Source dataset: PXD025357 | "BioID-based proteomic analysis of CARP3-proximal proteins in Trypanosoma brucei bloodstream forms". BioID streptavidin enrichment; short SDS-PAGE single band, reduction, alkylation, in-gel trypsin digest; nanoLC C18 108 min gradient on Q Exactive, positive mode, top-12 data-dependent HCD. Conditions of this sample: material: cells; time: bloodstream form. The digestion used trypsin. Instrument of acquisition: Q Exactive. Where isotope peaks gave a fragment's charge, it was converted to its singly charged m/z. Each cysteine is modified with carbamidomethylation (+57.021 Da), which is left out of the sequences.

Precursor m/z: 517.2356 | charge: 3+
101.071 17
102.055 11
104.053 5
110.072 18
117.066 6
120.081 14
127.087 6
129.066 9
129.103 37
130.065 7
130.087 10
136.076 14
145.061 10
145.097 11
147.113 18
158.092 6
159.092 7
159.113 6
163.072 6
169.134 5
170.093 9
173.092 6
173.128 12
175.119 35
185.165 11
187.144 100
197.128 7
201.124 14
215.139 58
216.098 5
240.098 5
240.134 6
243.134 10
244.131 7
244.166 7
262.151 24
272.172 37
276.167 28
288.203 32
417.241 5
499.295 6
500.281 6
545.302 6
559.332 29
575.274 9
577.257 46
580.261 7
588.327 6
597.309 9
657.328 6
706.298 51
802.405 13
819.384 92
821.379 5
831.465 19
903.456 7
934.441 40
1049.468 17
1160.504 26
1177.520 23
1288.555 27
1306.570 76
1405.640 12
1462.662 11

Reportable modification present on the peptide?
None.

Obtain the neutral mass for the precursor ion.
Neutral mass = 3 × (m/z − 1.00728) = 1548.685 Da.

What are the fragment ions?
y1 +R = 175.119; y4 +ERV = 559.332; y7 +MED = 934.441; y8 +D = 1049.468; y9 +Q = 1177.520; y10 +E = 1306.570; y11 +V = 1405.640; y12 +G = 1462.662; b2 +SG = 145.061; b3 +V = 244.131; y1-NH3 = 158.092; y5-NH3 = 657.328; y9-NH3 = 1160.504; y9-H2O(2+) = 580.261; y10-H2O = 1288.555; a2 = 117.066; immonium Q = 101.071; immonium E = 102.055; immonium M = 104.053

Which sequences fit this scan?
SGVEQDMEDERVR (very high)

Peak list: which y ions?
y1, y4, y7, y8, y9, y10, y11 and y12.

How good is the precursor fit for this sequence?
The theoretical value, m/z 517.2352, yields a relative error of +0.7 ppm.